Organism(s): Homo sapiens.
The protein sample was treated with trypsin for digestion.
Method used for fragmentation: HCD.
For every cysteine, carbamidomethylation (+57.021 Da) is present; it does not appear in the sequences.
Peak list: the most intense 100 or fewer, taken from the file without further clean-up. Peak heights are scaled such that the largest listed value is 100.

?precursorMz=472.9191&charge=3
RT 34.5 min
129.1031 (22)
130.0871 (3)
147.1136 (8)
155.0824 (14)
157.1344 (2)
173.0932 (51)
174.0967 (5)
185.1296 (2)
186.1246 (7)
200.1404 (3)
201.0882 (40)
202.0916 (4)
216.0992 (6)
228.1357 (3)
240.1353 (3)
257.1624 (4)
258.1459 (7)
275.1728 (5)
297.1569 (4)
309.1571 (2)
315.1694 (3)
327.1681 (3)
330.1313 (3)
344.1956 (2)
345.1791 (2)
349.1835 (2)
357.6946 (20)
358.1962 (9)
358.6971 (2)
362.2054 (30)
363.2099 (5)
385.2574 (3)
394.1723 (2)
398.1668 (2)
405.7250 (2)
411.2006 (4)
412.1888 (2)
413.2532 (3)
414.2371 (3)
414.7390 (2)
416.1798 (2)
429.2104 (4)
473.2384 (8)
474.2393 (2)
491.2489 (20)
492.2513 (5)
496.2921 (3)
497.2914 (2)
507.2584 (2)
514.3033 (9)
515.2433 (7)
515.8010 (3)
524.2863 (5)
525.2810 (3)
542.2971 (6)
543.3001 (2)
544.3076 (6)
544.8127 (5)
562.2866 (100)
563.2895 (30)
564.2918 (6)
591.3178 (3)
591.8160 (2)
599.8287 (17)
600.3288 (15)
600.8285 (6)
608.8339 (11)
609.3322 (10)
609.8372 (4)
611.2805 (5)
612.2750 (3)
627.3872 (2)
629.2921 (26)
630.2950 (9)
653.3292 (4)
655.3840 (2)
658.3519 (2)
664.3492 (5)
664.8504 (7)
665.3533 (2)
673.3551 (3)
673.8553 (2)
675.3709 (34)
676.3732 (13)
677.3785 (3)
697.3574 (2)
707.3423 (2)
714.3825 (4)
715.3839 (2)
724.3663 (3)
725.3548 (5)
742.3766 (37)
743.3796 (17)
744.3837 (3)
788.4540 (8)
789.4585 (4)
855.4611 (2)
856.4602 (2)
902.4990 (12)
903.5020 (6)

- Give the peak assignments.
  y(1) = 147.11 | y(2) = 275.17 | y(3) = 362.21 | y(4) = 491.25 | y(5) = 562.29 | y(6) = 675.37 | y(7) = 788.45 | y(8) = 902.50 | y(9)^2+ = 515.80 | y(10)^2+ = 544.31 | y(10)^3+ = 363.21 | y(11)^2+ = 608.83 | y(12)^2+ = 673.36 | b(2) = 201.09 | b(3) = 330.13 | b(5) = 515.24 | b(6) = 629.29 | b(7) = 742.38 | b(8) = 855.46 | y(1)-18 = 129.10 | y(1)-17 = 130.09 | y(2)-18 = 257.16 | y(2)-17 = 258.15 | y(3)-18 = 344.20 | y(3)-17 = 345.18 | y(4)-18 = 473.24 | y(11)-18^2+ = 599.83 | y(12)-18^2+ = 664.35 | b(6)-18 = 611.28 | b(7)-18 = 724.37 | b(7)-17 = 725.35 | a(2) = 173.09 | a(7) = 714.38 | internal-LA-28 = 157.13 | internal-LA = 185.13 | internal-GK = 186.12 | internal-NI-28 = 200.14 | internal-SQ = 216.10 | internal-NI = 228.14 | internal-EGK-18 = 297.16 | internal-EGK = 315.17 | internal-GKNI = 413.25 | internal-AESQ = 416.18 | internal-EGKN = 429.21 | a(2) iso1 = 174.10 | b(2) iso1 = 202.09 | y(4)-18 iso1 = 474.24 | y(4) iso1 = 492.25 | y(10)^2+ iso1 = 544.81 | y(5) iso1 = 563.29 | y(5) iso2 = 564.29 | y(11)-18^2+ iso1 = 600.33 | y(11)-18^2+ iso2 = 600.83 | y(11)^2+ iso1 = 609.33 | y(11)^2+ iso2 = 609.84 | b(6) iso1 = 630.30 | y(12)-18^2+ iso1 = 664.85 | y(12)-18^2+ iso2 = 665.35 | y(12)^2+ iso1 = 673.86 | y(6) iso1 = 676.37 | y(6) iso2 = 677.38 | a(7) iso1 = 715.38 | b(7) iso1 = 743.38 | b(7) iso2 = 744.38 | y(7) iso1 = 789.46 | b(8) iso1 = 856.46 | y(8) iso1 = 903.50

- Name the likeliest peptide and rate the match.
  AEEGKNILAESQK (confidence 0.99)